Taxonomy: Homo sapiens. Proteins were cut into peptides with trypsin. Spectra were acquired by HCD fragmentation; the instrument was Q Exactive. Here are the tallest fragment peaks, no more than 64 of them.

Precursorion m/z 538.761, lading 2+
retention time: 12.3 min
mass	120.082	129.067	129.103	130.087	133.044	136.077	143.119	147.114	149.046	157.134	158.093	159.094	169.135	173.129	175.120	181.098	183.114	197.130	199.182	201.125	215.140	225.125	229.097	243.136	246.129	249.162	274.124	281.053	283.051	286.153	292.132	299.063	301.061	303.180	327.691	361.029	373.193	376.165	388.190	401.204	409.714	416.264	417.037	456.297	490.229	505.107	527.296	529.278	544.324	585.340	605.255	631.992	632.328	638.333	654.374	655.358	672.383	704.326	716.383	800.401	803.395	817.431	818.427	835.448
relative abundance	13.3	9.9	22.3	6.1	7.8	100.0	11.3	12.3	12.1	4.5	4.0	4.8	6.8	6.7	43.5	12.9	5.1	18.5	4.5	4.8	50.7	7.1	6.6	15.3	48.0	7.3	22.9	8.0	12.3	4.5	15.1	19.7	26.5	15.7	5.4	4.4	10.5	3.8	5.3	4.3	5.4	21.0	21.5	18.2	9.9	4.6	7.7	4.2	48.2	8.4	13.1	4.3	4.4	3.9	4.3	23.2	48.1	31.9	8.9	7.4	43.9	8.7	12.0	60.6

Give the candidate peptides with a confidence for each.
C(cam)LVVDEADR
Match confidence: firm, 99%

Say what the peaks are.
{"175.120": "y1", "490.229": "y4", "605.255": "y5", "704.326": "y6", "803.395": "y7", "274.124": "b2", "373.193": "b3", "158.093": "y1-NH3", "133.044": "a1", "246.129": "a2"}
Likely co-fragmented peptide: ELYQQLQR [z=2] - b2 243.136, y2 303.180, y3 416.264, y4 544.324, y5 672.383, y6 835.448